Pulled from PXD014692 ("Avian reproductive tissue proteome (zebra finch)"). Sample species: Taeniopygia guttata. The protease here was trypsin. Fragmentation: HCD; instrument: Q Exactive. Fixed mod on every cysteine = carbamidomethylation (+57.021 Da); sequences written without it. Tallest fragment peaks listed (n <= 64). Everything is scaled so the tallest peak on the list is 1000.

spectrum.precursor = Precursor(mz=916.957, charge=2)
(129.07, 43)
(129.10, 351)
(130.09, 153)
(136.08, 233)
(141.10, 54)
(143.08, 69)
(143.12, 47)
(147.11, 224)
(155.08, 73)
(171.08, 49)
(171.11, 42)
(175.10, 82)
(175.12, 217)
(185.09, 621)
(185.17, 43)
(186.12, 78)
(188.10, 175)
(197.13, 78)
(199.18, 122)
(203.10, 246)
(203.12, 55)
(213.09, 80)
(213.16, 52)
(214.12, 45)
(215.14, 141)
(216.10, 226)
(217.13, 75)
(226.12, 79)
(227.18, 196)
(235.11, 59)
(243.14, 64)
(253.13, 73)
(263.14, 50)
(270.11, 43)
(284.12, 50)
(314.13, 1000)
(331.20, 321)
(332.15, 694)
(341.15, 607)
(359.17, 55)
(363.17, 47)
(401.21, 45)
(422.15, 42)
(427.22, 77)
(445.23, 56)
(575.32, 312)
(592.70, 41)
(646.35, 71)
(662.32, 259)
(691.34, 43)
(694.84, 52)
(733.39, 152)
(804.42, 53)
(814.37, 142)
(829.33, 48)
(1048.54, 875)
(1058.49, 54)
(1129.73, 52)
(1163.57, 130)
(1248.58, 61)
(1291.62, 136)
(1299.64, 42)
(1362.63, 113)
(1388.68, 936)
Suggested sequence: TTELPGADPFASAPFPSK
Certainty: 99%
PTMs: none
Elemental formula: C84H125N19O27
Calculated monoisotopic mass: 1831.8992 Da
Bonds covered: 12 of 17
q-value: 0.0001
Protein's organism: Taeniopygia guttata
Ion assignments: int. GA = 129.07; y1-H2O+ = 129.10; y1-NH3+ = 130.09; y1+ = 147.11; int. PG = 155.08; a2+ = 175.10; b2-H2O+ = 185.09; b2+ = 203.10; int. DP = 213.09; int. EL-CO = 215.14; int. PGA = 226.12; int. EL = 243.14; int. ADP = 284.12; b3-H2O+ = 314.13; y3+ = 331.20; b3+ = 332.15; int. PGAD = 341.15; b4-H2O+ = 427.22; b4+ = 445.23; y5+ = 575.32; y6+ = 646.35; y14++ = 694.84; y7+ = 733.39; y8+ = 804.42; y10+ = 1048.54; y11+ = 1163.57; y13+ = 1291.62; y14+ = 1388.68